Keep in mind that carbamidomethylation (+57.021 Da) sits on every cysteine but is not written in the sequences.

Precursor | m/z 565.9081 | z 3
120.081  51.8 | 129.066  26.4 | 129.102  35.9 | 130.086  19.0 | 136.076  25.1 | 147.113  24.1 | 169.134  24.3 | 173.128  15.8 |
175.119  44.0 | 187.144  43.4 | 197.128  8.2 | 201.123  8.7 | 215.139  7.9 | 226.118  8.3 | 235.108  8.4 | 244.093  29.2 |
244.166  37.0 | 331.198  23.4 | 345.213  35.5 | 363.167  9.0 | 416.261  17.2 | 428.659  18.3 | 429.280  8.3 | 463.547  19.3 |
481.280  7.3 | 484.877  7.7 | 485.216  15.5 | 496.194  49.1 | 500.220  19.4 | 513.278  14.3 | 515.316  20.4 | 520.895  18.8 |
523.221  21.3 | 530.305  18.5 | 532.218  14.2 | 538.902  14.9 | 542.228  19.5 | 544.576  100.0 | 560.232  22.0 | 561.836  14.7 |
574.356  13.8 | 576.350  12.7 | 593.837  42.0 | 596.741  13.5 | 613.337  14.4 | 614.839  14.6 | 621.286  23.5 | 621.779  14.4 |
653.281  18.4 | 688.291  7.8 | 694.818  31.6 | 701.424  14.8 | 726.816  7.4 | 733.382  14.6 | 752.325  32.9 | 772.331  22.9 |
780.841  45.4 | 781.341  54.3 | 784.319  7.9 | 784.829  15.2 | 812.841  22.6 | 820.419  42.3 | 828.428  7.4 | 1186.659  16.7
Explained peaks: y1 175.119 | y3 416.261 | y4 530.305 | y9++ 596.741 | y10++ 653.281 | y11++ 726.816 | y11+++ 484.877 | y12+++ 523.221 | y13++ 812.841 | y13+++ 542.228 | b2 129.066 | b3 244.093 | y4-NH3 513.278 | y5-CH4SO 613.337 | y10-CH4SO++ 621.286 | y11-CH4SO++ 694.818 | y13-CH4SO++ 780.841 | parent-CH4SO+++ 544.576 | parent-NH3+++ 560.232 | immonium F 120.081 | immonium Y 136.076 | y13-CH4SO++ 13C 781.341
Suggested sequence: AGDFLEANYM[Oxidation]NLQR with a calcium ion in place of two protons (+37.947 Da) (unlocalised)
P(correct): 0.90
Not ruled out: n/a
Measured neutral mass: 1694.702 Da

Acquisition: Source species: Homo sapiens. Recorded for this sample: material: depleted plasma; treatment: adalimumab; clinical group: axial spondyloarthritis, non-responder. Digestion of the proteins employed trypsin. What were the spectra measured on? Q Exactive HF.